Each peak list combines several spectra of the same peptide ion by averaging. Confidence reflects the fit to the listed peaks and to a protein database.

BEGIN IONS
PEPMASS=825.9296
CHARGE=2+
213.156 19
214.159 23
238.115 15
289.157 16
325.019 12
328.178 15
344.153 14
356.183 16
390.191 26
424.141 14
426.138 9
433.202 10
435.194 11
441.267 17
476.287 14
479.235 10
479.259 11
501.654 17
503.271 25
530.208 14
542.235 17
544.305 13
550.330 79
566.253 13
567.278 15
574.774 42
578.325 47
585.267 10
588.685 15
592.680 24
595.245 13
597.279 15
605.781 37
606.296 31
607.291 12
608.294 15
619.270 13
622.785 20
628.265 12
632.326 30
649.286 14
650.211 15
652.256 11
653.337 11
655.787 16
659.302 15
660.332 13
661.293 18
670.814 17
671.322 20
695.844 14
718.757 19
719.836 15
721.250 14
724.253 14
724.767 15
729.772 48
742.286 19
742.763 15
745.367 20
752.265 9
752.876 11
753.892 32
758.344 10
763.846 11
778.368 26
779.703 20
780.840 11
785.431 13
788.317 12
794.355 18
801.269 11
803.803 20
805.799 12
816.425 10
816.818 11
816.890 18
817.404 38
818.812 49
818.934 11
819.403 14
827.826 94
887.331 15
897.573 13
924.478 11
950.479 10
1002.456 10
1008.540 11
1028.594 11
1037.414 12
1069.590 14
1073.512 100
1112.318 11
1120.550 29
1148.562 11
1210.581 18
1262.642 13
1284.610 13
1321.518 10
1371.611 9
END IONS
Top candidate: VLVEHPC(cam)ALEIDQK
Certainty: 98%
PTMs: carbamidomethylation on C7
Elemental formula: C72H119N19O23S
Share of listed intensity explained: 33%
Order taken from the database: V1-L2, V3-E4, P6-C7, D12-Q13
Matched peaks: 390.191 [y3] | 503.271 [y4] | 632.326 [y5] | 745.367 [y6] | 816.425 [y7] | 1073.512 [y9] | 1210.581 [y10] | 605.781 [y10^2] | 719.836 [y12^2] | 213.156 [b2] | 441.267 [b4] | 578.325 [b5] | 1148.562 [b10] | 574.774 [b10^2] | 752.876 [b13^2] | 597.279 [y10-NH3^2] | 661.293 [y11-H2O^2] | 550.330 [a5] | 1120.550 [a10] | 816.890 [parent-H2O^2] | 817.404 [parent-NH3^2] | 479.259 [internal LVEH]

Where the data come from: Derived from Zea mays. Ion dissociation was performed by CID.